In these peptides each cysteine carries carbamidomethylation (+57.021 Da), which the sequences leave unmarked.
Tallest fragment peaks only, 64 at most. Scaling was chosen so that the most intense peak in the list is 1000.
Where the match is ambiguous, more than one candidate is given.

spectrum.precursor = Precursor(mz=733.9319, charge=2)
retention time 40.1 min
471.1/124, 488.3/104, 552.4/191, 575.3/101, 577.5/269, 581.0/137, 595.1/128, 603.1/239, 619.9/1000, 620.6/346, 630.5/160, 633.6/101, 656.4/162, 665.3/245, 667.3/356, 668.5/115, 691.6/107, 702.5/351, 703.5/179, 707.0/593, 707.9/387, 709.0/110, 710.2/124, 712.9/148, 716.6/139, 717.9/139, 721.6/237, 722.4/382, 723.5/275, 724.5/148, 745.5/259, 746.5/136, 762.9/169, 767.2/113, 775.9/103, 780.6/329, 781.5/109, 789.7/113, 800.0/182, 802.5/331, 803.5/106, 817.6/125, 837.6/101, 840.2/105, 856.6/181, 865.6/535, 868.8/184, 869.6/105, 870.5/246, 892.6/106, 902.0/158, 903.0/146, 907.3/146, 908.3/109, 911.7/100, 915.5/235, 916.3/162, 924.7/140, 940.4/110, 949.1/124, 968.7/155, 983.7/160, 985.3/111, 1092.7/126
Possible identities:
1. DIPLIIGGIEASLR | 90%
Chemical formula: C66H115N17O20; Theoretical neutral mass: 1465.8504 Da; Share of listed intensity explained: 27%; Bond coverage: 6 of 13; Order taken from the database: D1-I2, P3-I5, G8-I9, E10-A11, S12-R14
Assignments:
619.9  y12++
722.4  b7
802.5  y8
745.5  y7
665.3  b6
915.5  y9
552.4  b5
916.3  y9 isotope
746.5  y7 isotope
1092.7  b11
892.6  b9
803.5  y8 isotope
575.3  y5

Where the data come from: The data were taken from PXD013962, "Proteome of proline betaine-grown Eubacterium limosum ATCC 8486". The sample was prepared from Eubacterium limosum. Conditions of this sample: strain: ATCC 8486; material: cells; medium: defined medium with 50 mM proline betaine; treatment: growth substrate proline betaine. Proteins were proteolysed with trypsin. Spectra were acquired on Orbitrap Fusion. Fragment m/z values are accurate only to about 0.5.